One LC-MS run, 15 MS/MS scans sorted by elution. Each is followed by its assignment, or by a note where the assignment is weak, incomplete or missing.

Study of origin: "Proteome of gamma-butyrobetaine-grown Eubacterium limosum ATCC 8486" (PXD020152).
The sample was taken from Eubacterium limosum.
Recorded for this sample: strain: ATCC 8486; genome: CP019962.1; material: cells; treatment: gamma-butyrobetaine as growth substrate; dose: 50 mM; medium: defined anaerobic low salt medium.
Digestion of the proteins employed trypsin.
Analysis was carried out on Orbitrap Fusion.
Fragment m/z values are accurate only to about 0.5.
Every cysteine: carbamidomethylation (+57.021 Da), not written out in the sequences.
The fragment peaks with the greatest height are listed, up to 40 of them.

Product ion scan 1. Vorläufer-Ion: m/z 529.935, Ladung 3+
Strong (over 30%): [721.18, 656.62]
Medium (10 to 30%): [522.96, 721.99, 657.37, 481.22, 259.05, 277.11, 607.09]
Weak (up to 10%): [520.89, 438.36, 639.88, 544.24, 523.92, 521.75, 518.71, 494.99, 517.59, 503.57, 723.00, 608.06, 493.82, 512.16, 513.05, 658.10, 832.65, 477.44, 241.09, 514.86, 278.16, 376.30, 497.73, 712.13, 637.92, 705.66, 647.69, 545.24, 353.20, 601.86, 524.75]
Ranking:
1. KYPKEETPAPAVEE - 90%
Bonds covered: 4 of 13
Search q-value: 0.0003
Measured neutral mass: 1586.783 Da
Fragment annotation: {"y2-H2O+ or b4++": 259.05, "y2+": 277.11, "y3+": 376.30, "b13+++": 481.22, "b9++": 522.96, "y5+": 544.24, "y5+ M+1": 545.24, "b11++": 607.09, "b12++": 656.62, "b13++": 721.18}

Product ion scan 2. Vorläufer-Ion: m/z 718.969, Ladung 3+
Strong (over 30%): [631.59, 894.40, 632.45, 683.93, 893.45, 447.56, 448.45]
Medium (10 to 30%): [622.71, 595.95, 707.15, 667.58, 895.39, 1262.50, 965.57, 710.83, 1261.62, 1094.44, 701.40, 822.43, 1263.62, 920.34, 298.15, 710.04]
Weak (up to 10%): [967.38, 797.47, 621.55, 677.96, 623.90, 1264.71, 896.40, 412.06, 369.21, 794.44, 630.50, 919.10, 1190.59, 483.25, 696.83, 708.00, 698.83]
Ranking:
1. QVMASM[Oxidation]SAAPAEAPSCACGDK - 55%
2. QVM[Oxidation]ASMSAAPAEAPSCACGDK - 35%
The fragments leave the site open.
Species: Eubacterium limosum
Measured neutral mass: 2153.885 Da
Fragment annotation, assuming the first: {"y8++ or b9++": 447.56, "y9++": 483.25, "b12++": 595.95, "b13++ or y12++": 631.59, "y13++": 667.58, "a8+ or b16-H2O++": 794.44, "y7+": 797.47, "b8+": 822.43, "b9+": 893.45, "y8+": 894.40, "y8+ M+1": 895.39, "b18++": 919.10, "y9+": 965.57, "y10+": 1094.44, "b12+": 1190.59, "b13+": 1261.62, "y12+": 1262.50, "y12+ M+1": 1263.62}

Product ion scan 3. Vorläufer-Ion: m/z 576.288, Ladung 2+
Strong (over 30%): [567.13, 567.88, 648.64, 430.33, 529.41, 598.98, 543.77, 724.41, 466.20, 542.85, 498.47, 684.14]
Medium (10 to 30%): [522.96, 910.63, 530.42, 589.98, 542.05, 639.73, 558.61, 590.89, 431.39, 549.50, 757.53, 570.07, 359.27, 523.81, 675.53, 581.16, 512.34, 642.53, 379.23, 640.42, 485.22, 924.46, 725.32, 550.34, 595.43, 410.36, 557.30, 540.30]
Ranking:
1. GVASLEESGFR - 99%
Bonds covered: 6 of 10
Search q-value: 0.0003
Species: Eubacterium limosum
Measured neutral mass: 1150.561 Da
Fragment annotation: {"y3+": 379.23, "b5-H2O+ or y7-H2O++": 410.36, "y4+": 466.20, "y9++": 498.47, "b6+": 557.30, "prec-H2O++": 567.13, "y5+": 595.43, "y6+": 724.41, "y6+ M+1": 725.32, "y8+": 924.46}

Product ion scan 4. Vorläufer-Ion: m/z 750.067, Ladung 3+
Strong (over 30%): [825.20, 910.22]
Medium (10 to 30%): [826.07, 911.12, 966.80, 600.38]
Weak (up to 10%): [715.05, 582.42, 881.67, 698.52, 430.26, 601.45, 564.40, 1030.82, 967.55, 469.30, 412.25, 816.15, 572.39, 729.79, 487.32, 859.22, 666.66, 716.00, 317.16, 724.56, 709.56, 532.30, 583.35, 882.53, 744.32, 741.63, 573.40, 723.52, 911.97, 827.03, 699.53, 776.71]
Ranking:
1. TSGAIGIPGYRPAGVFTAGTAQR - 90%
Bonds covered: 7 of 22
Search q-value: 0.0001
Measured neutral mass: 2247.179 Da
Fragment annotation: {"b4+": 317.16, "b5-H2O+": 412.25, "b5+": 430.26, "b6-H2O+": 469.30, "b6+": 487.32, "a7+": 572.39, "b7+": 600.38, "b7+ M+1": 601.45, "y13++": 666.66, "y16-H2O++": 816.15, "y16++": 825.20, "b18++": 859.22, "y17++": 881.67, "y18++": 910.22, "y19++": 966.80, "y21++": 1030.82}

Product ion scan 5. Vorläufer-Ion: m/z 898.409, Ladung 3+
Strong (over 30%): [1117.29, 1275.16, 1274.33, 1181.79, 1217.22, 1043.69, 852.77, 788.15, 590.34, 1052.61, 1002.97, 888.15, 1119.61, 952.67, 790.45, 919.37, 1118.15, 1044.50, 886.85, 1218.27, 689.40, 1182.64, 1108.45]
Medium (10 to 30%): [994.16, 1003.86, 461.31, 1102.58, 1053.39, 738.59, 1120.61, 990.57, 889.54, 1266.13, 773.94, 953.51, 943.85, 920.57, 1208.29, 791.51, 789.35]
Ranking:
1. AYLDSGYKEGEDFVEAETVEEANK - 99%
Bonds covered: 11 of 23
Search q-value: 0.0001
Measured neutral mass: 2692.205 Da
Fragment annotation: {"y4+": 461.31, "y5+": 590.34, "y6+": 689.40, "b13++": 738.59, "b14++": 788.15, "y7+": 790.45, "y7+ M+1": 791.51, "b15++": 852.77, "b16++": 888.15, "y16-H2O++": 889.54, "y8+": 919.37, "y8+ M+1": 920.57, "b17++": 952.67, "y9+": 990.57, "b18-H2O++": 994.16, "b18++": 1002.97, "b19-H2O++ or y18++": 1043.69, "b19++": 1052.61, "y10-NH3+": 1102.58, "b20++": 1117.29, "y10+": 1119.61, "y10+ M+1": 1120.61, "b21++": 1181.79, "b22-H2O++": 1208.29, "b22++": 1217.22, "b23++": 1274.33}

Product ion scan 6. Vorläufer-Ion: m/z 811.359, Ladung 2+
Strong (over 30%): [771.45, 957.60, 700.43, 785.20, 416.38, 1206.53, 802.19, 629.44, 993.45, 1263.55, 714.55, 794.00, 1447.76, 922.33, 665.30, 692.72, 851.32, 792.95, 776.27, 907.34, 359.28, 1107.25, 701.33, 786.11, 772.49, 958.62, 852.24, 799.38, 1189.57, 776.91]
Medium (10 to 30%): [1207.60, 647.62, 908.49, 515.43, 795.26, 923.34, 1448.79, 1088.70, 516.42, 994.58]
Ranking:
1. DCEEMWAANVGAIR - 99%
Bonds covered: 9 of 13
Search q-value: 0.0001
Species: Eubacterium limosum
Measured neutral mass: 1620.703 Da
Fragment annotation: {"y3+": 359.28, "y4+": 416.38, "y5+": 515.43, "y6+": 629.44, "b5+": 665.30, "y7+": 700.43, "y7+ M+1": 701.33, "y8+": 771.45, "y8+ M+1": 772.49, "prec-H2O++": 802.19, "b6+": 851.32, "b6+ M+1": 852.24, "b7+": 922.33, "b7+ M+1": 923.34, "y9+": 957.60, "y9+ M+1": 958.62, "b8+": 993.45, "b8+ M+1": 994.58, "y10+": 1088.70, "b10+": 1206.53, "b10+ M+1": 1207.60, "b11+": 1263.55, "b13+": 1447.76, "b13+ M+1": 1448.79}

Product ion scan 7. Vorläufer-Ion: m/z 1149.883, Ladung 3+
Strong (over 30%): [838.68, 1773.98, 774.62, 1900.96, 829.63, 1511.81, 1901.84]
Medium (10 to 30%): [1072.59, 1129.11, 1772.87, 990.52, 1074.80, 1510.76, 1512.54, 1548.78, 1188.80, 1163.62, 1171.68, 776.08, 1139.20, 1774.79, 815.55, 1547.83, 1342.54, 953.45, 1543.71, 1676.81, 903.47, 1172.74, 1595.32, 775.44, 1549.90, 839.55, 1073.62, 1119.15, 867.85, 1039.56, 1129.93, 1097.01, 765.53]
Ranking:
1. VLVDESCGLVVEEITEQPSSSQAEEQSAGEIK - 90%
Bonds covered: 7 of 31
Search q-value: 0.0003
Species: Eubacterium limosum
Measured neutral mass: 3446.627 Da
Fragment annotation: {"y15++": 774.62, "y16-H2O++": 829.63, "y16++": 838.68, "y18++": 953.45, "y9+": 990.52, "b10+": 1072.59, "b10+ M+1": 1073.62, "y20++": 1074.80, "y21++": 1139.20, "b11+": 1171.68, "b11+ M+1": 1172.74, "y22++": 1188.80, "y15+": 1547.83, "y15+ M+1": 1548.78, "b16+": 1772.87, "b17+": 1900.96, "b17+ M+1": 1901.84}

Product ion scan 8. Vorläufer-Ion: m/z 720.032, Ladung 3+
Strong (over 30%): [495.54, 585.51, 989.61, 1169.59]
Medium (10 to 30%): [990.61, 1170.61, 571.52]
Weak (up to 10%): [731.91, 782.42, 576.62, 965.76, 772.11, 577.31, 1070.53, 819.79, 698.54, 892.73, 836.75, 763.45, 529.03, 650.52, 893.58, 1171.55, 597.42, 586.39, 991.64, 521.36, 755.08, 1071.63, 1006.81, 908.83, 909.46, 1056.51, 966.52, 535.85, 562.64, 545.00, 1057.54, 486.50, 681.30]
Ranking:
1. DIITNHFDNVPELEFNLK - 99%
Bonds covered: 6 of 17
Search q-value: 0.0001
Measured neutral mass: 2157.074 Da
Fragment annotation: {"y8++": 495.54, "y4+": 521.36, "b10-H2O++": 576.62, "b10++": 585.51, "b12++": 698.54, "b13++": 755.08, "y6+": 763.45, "y16++": 965.76, "y8+": 989.61, "y8+ M+1": 990.61, "b9+": 1070.53, "b10+": 1169.59, "b10+ M+1": 1170.61}

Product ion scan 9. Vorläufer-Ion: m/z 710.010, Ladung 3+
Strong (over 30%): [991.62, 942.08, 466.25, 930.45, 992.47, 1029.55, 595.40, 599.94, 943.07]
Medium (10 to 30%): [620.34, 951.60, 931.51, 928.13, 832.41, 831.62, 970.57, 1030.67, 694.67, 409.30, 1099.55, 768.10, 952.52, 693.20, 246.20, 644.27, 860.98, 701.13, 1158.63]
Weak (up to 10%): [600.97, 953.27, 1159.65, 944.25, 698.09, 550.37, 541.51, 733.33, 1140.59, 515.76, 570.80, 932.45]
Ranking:
1. LINDPYDVVEEM[Oxidation]VEGYVK - 99%
Bonds covered: 10 of 17
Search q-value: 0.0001
Measured neutral mass: 2127.008 Da
Fragment annotation: {"y2+": 246.20, "y3+": 409.30, "y4+": 466.25, "b9++": 515.76, "y9-H2O++": 541.51, "y9++": 550.37, "b10-H2O++": 570.80, "y5+": 595.40, "y10++": 599.94, "b11++": 644.27, "y12-H2O++": 698.09, "b8+": 930.45, "b8+ M+1": 931.51, "b16++": 942.08, "y16++": 951.60, "y8+": 970.57, "b17++": 991.62, "b9+": 1029.55, "b9+ M+1": 1030.67, "y9+": 1099.55, "b10-H2O+": 1140.59, "b10+": 1158.63, "b10+ M+1": 1159.65}

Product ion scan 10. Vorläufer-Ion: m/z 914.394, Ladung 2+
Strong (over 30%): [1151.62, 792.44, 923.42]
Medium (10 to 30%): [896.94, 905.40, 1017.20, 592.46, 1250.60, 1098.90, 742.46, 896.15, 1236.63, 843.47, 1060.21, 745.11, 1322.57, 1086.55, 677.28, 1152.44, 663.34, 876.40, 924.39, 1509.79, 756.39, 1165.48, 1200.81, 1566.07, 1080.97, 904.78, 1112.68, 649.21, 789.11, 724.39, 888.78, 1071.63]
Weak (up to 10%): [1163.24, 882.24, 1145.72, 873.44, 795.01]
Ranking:
1. M[Oxidation]DSDLVDIMEACIDGK - 99%
Bonds covered: 6 of 15
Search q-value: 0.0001
Species: Eubacterium limosum
Measured neutral mass: 1826.773 Da
Fragment annotation: {"y5+": 592.46, "a6+": 649.21, "y6+": 663.34, "b6+": 677.28, "y7+ or b7+": 792.44, "y8+": 923.42, "y8+ M+1": 924.39, "y10+": 1151.62, "y10+ M+1": 1152.44, "b10+": 1165.48, "b11+": 1236.63, "y11+": 1250.60, "b13+": 1509.79}

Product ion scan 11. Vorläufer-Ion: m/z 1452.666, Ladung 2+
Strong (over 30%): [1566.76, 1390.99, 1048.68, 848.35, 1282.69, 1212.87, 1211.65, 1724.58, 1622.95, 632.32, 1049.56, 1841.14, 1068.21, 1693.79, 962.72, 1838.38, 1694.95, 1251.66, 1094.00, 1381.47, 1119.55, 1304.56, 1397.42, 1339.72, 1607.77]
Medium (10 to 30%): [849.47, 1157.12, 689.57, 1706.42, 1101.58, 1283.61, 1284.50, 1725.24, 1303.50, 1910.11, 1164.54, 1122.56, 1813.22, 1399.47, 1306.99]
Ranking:
1. VEAYGTMDEANSAIGLAYSLSEDNDIR - 90%
Bonds covered: 7 of 26
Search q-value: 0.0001
Measured neutral mass: 2903.317 Da
Fragment annotation: {"y5+": 632.32, "y7+": 848.35, "y9+": 1048.68, "y9+ M+1": 1049.56, "b11-NH3+": 1164.54, "y10+": 1211.65, "b12-NH3+": 1251.66, "y11+": 1282.69, "y11+ M+1": 1283.61, "y24++": 1303.50, "b13+": 1339.72, "b16+": 1622.95, "b17+": 1693.79, "b17+ M+1": 1694.95}

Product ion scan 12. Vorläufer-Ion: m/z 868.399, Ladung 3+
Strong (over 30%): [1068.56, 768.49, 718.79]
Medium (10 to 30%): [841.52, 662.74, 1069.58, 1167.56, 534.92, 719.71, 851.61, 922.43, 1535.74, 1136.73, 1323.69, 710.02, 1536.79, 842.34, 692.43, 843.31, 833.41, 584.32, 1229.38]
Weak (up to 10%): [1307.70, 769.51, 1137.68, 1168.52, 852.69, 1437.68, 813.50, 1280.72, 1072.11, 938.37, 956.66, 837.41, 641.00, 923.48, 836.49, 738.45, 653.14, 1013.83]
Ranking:
1. EASMLCFVDGNVIVPMESAQDYK - 60%
Measured neutral mass: 2602.175 Da
Fragment annotation: {"y9++": 534.92, "y10++": 584.32, "y11++": 641.00, "b12++": 662.74, "b6+": 692.43, "b13-H2O++": 710.02, "b13++": 718.79, "y13-H2O++": 738.45, "b14++": 768.49, "y15++": 833.41, "b8+ or b17-H2O++": 938.37, "y17++": 956.66, "y9+": 1068.56, "y9+ M+1": 1069.58, "y10+": 1167.56, "y10+ M+1": 1168.52, "b22++ or y22-NH3++": 1229.38, "y11+": 1280.72, "b12+": 1323.69, "b14+": 1535.74, "b14+ M+1": 1536.79}

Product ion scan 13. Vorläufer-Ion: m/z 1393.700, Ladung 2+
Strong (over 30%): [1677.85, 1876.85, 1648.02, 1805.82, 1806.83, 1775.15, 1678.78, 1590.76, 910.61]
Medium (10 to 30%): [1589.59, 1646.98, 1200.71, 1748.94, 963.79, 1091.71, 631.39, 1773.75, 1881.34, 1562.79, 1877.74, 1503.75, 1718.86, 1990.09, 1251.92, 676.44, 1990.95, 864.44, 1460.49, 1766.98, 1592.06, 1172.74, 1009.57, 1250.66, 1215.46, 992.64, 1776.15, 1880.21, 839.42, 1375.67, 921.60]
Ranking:
1. VSVTPISLIAGASSDTDYVAYAETLDK - 99%
Bonds covered: 12 of 26
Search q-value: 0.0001
Measured neutral mass: 2785.385 Da
Fragment annotation: {"y6+": 676.44, "y7+": 839.42, "y8+ or b9+": 910.61, "b10-H2O+": 963.79, "y9-NH3+": 992.64, "y9+": 1009.57, "b12-H2O+": 1091.71, "y10+": 1172.74, "y23++": 1200.71, "y13+": 1503.75, "y14+": 1590.76, "y15+": 1677.85, "y15+ M+1": 1678.78, "y16+": 1748.94, "y17+": 1805.82, "y17+ M+1": 1806.83, "y18+": 1876.85, "y18+ M+1": 1877.74, "y19+": 1990.09, "y19+ M+1": 1990.95}

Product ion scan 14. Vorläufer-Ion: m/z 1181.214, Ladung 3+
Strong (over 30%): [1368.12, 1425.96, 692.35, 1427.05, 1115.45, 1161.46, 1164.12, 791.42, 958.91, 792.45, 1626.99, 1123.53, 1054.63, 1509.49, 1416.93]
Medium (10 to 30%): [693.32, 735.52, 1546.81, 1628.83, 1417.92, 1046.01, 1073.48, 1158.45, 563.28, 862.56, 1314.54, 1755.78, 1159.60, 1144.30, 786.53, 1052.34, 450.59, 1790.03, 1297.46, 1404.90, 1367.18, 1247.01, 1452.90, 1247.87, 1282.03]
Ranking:
1. IIIGGAPISQEFADDVGADGYSEDASTAVELCDR - 90%
Bonds covered: 10 of 33
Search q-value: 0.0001
Measured neutral mass: 3540.620 Da
Fragment annotation: {"y4+": 563.28, "y5+": 692.35, "y5+ M+1": 693.32, "b8+": 735.52, "y6+": 791.42, "y7+": 862.56, "y22++": 1158.45, "b25++": 1247.01, "b28-H2O++": 1367.18, "b29-H2O++": 1416.93, "b29++": 1425.96, "y28++": 1509.49, "b31++": 1546.81, "b32++": 1626.99}

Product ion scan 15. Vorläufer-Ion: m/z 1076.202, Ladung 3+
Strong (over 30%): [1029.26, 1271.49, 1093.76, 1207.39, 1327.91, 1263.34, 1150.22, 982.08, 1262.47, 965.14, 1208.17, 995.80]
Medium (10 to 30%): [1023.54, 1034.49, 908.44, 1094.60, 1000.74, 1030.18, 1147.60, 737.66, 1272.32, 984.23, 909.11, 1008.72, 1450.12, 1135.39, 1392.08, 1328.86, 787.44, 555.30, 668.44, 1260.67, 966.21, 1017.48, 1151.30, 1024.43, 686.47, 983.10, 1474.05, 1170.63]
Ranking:
1. EISDQIQNLEGALQDVNVIIGSTDGHEFGK - 90%
Bonds covered: 15 of 29
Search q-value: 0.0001
Measured neutral mass: 3225.584 Da
Fragment annotation: {"b5-H2O+": 555.30, "b6-H2O+": 668.44, "b6+ or y20+++": 686.47, "y14++": 737.66, "y17++": 908.44, "y18++": 965.14, "b18++": 984.23, "y28+++": 995.80, "y19++": 1000.74, "y10-NH3+": 1017.48, "b9-H2O+": 1023.54, "b9-H2O+ M+1": 1024.43, "y20++": 1029.26, "y10+": 1034.49, "y21++": 1093.76, "y11+": 1147.60, "y22++": 1150.22, "b10+": 1170.63, "y23++": 1207.39, "y12+": 1260.67, "y24++": 1271.49, "y25++": 1327.91, "y26++": 1392.08}